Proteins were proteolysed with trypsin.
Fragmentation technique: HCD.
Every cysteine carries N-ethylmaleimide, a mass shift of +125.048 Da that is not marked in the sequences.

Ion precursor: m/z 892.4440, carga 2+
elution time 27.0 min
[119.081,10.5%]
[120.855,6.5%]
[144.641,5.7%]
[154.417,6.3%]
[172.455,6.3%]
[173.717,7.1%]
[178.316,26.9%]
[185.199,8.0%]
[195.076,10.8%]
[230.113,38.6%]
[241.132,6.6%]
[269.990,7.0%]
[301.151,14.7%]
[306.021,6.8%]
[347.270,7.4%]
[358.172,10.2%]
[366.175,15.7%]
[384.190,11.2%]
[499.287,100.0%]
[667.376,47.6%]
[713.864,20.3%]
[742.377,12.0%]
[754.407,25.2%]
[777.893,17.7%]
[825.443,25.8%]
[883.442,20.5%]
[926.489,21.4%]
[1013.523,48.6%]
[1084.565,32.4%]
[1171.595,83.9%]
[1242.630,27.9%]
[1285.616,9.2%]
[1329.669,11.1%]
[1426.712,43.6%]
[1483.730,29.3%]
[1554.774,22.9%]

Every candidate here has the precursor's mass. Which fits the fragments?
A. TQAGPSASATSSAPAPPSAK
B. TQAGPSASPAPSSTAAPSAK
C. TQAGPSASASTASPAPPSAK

C, that is, TQAGPSASASTASPAPPSAK. In terms of matched b and y ions, the counts are 18 for A, 13 for B and 20 for C.

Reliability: 99%
Interpreted peaks: 230.113 b(2); 301.151 b(3); 358.172 b(4); 499.287 y(5); 667.376 y(7); 713.864 y(16)^2+; 742.377 y(17)^2+; 754.407 y(8); 777.893 y(18)^2+; 825.443 y(9); 883.442 prec-H2O^2+; 926.489 y(10); 1013.523 y(11); 1084.565 y(12); 1171.595 y(13); 1242.630 y(14); 1285.616 b(15); 1329.669 y(15); 1426.712 y(16); 1483.730 y(17); 1554.774 y(18)